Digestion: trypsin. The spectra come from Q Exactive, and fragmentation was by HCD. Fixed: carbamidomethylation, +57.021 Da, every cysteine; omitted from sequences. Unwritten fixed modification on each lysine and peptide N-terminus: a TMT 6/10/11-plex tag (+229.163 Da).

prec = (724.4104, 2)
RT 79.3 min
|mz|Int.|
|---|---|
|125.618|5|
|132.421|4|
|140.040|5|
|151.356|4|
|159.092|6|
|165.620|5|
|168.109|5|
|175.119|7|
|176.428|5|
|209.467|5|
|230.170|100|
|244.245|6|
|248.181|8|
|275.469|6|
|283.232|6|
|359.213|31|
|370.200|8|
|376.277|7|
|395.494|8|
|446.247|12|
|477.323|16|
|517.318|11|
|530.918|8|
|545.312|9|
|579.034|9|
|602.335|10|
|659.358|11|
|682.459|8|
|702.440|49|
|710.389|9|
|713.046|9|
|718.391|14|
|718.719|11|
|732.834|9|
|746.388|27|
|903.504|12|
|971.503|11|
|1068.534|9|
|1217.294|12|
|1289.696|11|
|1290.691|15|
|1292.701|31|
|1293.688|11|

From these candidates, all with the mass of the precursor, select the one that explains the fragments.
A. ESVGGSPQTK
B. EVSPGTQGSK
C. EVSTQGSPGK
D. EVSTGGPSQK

Select A (ESVGGSPQTK). The b and y ions that match come to 11 for A, 4 for B, 4 for C and 4 for D.

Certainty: 99%
Peak annotations: 230.170 (cleaved tag); 702.440 (y4); 359.213 (b1); 746.388 (b6); 477.323 (y2); 718.391 (a6); 903.504 (y7); 446.247 (b2); 517.318 (a3); 971.503 (b8); 659.358 (b5); 602.335 (b4); 545.312 (b3); 376.277 (y1)